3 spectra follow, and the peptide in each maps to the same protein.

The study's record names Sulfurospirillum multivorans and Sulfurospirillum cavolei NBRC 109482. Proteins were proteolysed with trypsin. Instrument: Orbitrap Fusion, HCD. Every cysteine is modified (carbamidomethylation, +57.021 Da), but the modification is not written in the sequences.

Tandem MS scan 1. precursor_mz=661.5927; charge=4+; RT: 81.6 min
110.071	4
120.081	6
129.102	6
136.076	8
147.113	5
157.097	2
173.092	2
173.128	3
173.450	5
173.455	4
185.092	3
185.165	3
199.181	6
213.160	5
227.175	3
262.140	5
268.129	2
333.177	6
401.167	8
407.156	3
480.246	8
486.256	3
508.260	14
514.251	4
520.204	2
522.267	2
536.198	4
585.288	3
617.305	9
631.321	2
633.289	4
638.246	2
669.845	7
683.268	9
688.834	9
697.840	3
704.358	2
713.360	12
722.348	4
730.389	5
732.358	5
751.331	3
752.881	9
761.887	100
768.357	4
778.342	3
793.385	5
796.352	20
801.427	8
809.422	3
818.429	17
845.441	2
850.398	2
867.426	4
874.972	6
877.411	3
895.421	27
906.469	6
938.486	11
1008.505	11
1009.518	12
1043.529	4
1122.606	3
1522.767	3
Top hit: YGGEEFLVILPSTDLAHAIHFADK (prob. 99%)
Assignments:
110.071	4	imm. H
120.081	6	imm. F
129.102	6	y_1-H2O
136.076	8	imm. Y
147.113	5	y_1
157.097	2	int. PS-CO
173.092	2	n/a
173.128	3	n/a
173.450	5	n/a
173.455	4	n/a
185.092	3	int. PS
185.165	3	int. LV-CO
199.181	6	int. IL-CO
213.160	5	int. LV
227.175	3	int. IL
262.140	5	y_2
268.129	2	n/a
333.177	6	y_3
401.167	8	int. PSTD
407.156	3	b_4
480.246	8	y_4
486.256	3	n/a
508.260	14	y_14 3+
514.251	4	int. PSTDL
520.204	2	n/a
522.267	2	n/a
536.198	4	b_5
585.288	3	int. PSTDLA
617.305	9	y_5
631.321	2	n/a
633.289	4	n/a
638.246	2	n/a
669.845	7	y_12 2+
683.268	9	b_6
688.834	9	n/a
697.840	3	n/a
704.358	2	y_13-H2O 2+
713.360	12	y_13 2+
722.348	4	n/a
730.389	5	y_6
732.358	5	n/a
751.331	3	n/a
752.881	9	y_14-H2O 2+
761.887	100	y_14 2+
768.357	4	a_7
778.342	3	b_7-H2O
793.385	5	n/a
796.352	20	b_7
801.427	8	y_7
809.422	3	y_15-H2O 2+
818.429	17	y_15 2+
845.441	2	n/a
850.398	2	n/a
867.426	4	a_8
874.972	6	y_16 2+
877.411	3	b_8-H2O
895.421	27	b_8
906.469	6	n/a
938.486	11	y_8
1008.505	11	b_9
1009.518	12	y_9
1043.529	4	n/a
1122.606	3	y_10
1522.767	3	y_14

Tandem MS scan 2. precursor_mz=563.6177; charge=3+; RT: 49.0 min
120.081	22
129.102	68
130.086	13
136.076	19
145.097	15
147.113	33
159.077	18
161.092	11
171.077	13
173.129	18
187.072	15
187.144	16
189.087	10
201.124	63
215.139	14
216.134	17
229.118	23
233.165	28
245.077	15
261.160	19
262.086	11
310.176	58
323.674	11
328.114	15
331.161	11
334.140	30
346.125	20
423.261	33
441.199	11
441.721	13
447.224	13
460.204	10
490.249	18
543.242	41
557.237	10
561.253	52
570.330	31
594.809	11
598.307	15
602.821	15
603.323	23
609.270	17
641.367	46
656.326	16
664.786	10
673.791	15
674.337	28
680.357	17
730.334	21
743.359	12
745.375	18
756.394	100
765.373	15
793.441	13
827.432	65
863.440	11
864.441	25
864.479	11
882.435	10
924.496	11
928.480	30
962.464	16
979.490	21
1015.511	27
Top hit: SKDETLSTADAFLYK (prob. 99%)
Assignments:
120.081	22	imm. F
129.102	68	y_1-H2O
130.086	13	y_1-NH3
136.076	19	imm. Y
145.097	15	n/a
147.113	33	y_1
159.077	18	int. AD-CO
161.092	11	int. ST-CO
171.077	13	int. ST-H2O
173.129	18	int. LS-CO
187.072	15	int. AD
187.144	16	int. TL-CO
189.087	10	int. ST
201.124	63	int. LS
215.139	14	int. TL
216.134	17	b_2
229.118	23	n/a
233.165	28	int. FL-CO
245.077	15	int. DE
261.160	19	int. FL
262.086	11	n/a
310.176	58	y_2
323.674	11	n/a
328.114	15	int. DET-H2O
331.161	11	b_3
334.140	30	int. DAF
346.125	20	int. DET
423.261	33	y_3
441.199	11	n/a
441.721	13	n/a
447.224	13	int. DAFL
460.204	10	b_4
490.249	18	n/a
543.242	41	b_5-H2O
557.237	10	n/a
561.253	52	b_5
570.330	31	y_4
594.809	11	n/a
598.307	15	n/a
602.821	15	n/a
603.323	23	n/a
609.270	17	n/a
641.367	46	y_5
656.326	16	b_6-H2O
664.786	10	n/a
673.791	15	n/a
674.337	28	b_6
680.357	17	n/a
730.334	21	n/a
743.359	12	b_7-H2O
745.375	18	n/a
756.394	100	y_6
765.373	15	n/a
793.441	13	n/a
827.432	65	y_7
863.440	11	n/a
864.441	25	n/a
864.479	11	n/a
882.435	10	n/a
924.496	11	n/a
928.480	30	y_8
962.464	16	n/a
979.490	21	n/a
1015.511	27	y_9

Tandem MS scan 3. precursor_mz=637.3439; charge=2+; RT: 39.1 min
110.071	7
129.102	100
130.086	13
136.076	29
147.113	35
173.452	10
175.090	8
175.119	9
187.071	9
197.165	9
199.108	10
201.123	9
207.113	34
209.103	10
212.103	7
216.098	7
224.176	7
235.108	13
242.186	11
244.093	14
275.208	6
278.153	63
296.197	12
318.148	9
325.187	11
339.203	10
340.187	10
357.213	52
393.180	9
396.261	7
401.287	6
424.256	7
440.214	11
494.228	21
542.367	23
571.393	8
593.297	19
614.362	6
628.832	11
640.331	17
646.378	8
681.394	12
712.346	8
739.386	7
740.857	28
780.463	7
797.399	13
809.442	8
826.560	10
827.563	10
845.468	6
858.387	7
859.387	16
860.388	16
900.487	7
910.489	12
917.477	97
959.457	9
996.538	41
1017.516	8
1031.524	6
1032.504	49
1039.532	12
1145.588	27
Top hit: KLDPNIVTDMK (prob. 99%)
Assignments:
110.071	7	n/a
129.102	100	y_1-H2O
130.086	13	y_1-NH3
136.076	29	n/a
147.113	35	y_1
173.452	10	n/a
175.090	8	n/a
175.119	9	n/a
187.071	9	n/a
197.165	9	n/a
199.108	10	n/a
201.123	9	int. VT
207.113	34	n/a
209.103	10	n/a
212.103	7	int. PN
216.098	7	n/a
224.176	7	b_2-H2O
235.108	13	n/a
242.186	11	b_2
244.093	14	n/a
275.208	6	n/a
278.153	63	y_2
296.197	12	n/a
318.148	9	n/a
325.187	11	int. PNI
339.203	10	b_3-H2O
340.187	10	b_3-NH3
357.213	52	b_3
393.180	9	y_3
396.261	7	n/a
401.287	6	n/a
424.256	7	int. PNIV
440.214	11	int. LDPN
494.228	21	y_4
542.367	23	n/a
571.393	8	n/a
593.297	19	y_5
614.362	6	n/a
628.832	11	precursor-NH3 2+
640.331	17	int. PNIVTD
646.378	8	n/a
681.394	12	b_6
712.346	8	n/a
739.386	7	n/a
740.857	28	n/a
780.463	7	b_7
797.399	13	n/a
809.442	8	n/a
826.560	10	n/a
827.563	10	n/a
845.468	6	n/a
858.387	7	n/a
859.387	16	n/a
860.388	16	n/a
900.487	7	n/a
910.489	12	n/a
917.477	97	y_8
959.457	9	n/a
996.538	41	b_9
1017.516	8	n/a
1031.524	6	n/a
1032.504	49	y_9
1039.532	12	n/a
1145.588	27	y_10

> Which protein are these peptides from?
diguanylate cyclase (SMUL_2255, A0AA86DYP5, Sulfurospirillum multivorans).

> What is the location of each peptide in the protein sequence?
KLDPNIVTDMK (55-65), YGGEEFLVILPSTDLAHAIHFADK (431-454), SKDETLSTADAFLYK (487-501).

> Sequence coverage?
Coverage = 50/514 residues = 10%.